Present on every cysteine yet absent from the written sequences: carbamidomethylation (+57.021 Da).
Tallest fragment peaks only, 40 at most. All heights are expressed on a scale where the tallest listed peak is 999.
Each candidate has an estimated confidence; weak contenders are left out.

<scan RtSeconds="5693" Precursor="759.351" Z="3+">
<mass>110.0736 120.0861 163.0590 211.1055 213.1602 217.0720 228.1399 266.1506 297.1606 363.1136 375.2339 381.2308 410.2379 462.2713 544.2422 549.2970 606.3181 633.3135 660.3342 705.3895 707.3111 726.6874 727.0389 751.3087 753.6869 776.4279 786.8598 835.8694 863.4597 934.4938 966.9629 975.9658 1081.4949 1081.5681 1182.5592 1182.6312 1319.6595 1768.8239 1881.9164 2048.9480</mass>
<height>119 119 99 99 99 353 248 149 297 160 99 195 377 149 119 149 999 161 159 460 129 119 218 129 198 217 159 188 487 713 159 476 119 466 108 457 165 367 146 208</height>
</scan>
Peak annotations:
| m/z | ion |
|---|---|
| 110.07 | immonium H |
| 211.11 | b2-NH3 |
| 266.15 | y5-H2O^2 |
| 297.16 | b3-H3PO4 |
| 375.23 | y3 |
| 410.24 | b4-H3PO4 |
| 462.27 | y4 |
| 549.30 | y5 |
| 606.32 | y6 |
| 660.33 | y13^2 |
| 705.39 | y7 |
| 707.31 | b13^2 |
| 726.69 | p-H3PO4^3 |
| 753.69 | p-NH3^3 |
| 776.43 | y8 |
| 835.87 | b16^2 |
| 863.46 | y9 |
| 934.49 | y10 |
| 975.97 | y20-H3PO4^2 |
| 1081.57 | y11 |
| 1182.63 | y12 |
| 1319.66 | y13 |
| 1768.82 | y18 |
| 1881.92 | y19 |
| 2048.95 | y20 |
Best hit: VQS(ph)LGSSMSHTFASAVGSSISR (tentative, 60%); alternatively VQSLGSS(ph)MSHTFASAVGSSISR (speculative, 20%); alternatively VQSLGS(ph)SMSHTFASAVGSSISR (speculative, 15%)
The fragments leave the site open.
Precursor neutral mass: 2275.031 Da

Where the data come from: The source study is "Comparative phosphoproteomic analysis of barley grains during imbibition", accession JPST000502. Conditions of this sample: organism: Hordeum vulgare; strain: Golden Promise; material: embryo; extract: phosphopeptide enrichment (HAMMOC, titania). The enzyme used for digestion was trypsin. Spectrometer: TripleTOF 5600.